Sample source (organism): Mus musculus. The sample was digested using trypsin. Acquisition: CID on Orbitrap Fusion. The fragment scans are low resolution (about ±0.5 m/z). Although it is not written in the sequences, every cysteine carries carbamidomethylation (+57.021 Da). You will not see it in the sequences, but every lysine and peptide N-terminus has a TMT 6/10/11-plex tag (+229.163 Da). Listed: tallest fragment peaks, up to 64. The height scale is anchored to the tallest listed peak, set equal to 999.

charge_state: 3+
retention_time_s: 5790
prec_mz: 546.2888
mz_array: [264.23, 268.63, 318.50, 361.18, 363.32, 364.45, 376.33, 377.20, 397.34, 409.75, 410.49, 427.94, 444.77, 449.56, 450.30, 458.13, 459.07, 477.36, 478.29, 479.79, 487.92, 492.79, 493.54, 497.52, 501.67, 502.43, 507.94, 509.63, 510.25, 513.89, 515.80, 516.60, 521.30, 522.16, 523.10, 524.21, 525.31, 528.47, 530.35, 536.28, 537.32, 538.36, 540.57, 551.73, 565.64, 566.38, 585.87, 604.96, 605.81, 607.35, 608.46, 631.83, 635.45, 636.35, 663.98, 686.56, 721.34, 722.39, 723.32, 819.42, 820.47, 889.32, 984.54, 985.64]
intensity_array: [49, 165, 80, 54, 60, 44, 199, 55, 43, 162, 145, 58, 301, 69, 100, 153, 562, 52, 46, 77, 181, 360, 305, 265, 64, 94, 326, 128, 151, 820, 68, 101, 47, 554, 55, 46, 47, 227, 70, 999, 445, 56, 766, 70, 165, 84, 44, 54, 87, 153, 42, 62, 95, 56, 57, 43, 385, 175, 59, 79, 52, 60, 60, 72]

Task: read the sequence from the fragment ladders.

Given a precursor m/z of 546.2888 and a charge of 3+, the neutral mass equals 1635.845 Da.

y series, reading in from the C-terminus, initial value water plus a proton (19.018):
y1 376.33: +357.31 = K(+229.16)
y2 536.28: +159.95 = C(+57.02)
y3 635.45: +99.17 = V
y4 722.39: +86.94 = S
y5 819.42: +97.03 = P
Final y -> MH+: 817.43 = residues left unassigned

b ladder, read from the N-terminal end, beginning with a proton (1.007):
b? 607.35: +606.34 = residues left unassigned
b? 721.34: +113.99 = a mass that would fit N, or G + G

From b 721.34, y 819.42 and the neutral mass: 97.10 = P

Result: [606.34][113.99]PPSVCK, incomplete where a mass is shown.

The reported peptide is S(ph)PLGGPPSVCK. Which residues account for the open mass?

606.34: (tmt)-S(ph)PL, 606.298 by calculation
113.99: GG, 114.043 by calculation
The whole peptide comes to 1635.846 Da, against 1635.845 measured.

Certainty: 0.99
Explained peaks: y1 (376.33); y2 (536.28); y2++ (268.63); y3 (635.45); y4 (722.39); y5 (819.42); y5++ (410.49); y6++ (459.07); y8++ (515.80); b3 (607.35); b5 (721.34); b7++ (458.13); b4-H3PO4 (566.38); b8-H2O++ (492.79); b9-H3PO4++ (502.43); precursor-H3PO4+++ (513.89); precursor-H2O+++ (540.57); y1 iso1 (377.20); y2 iso1 (537.32); b3 iso1 (608.46); y4 iso1 (723.32); y5 iso1 (820.47)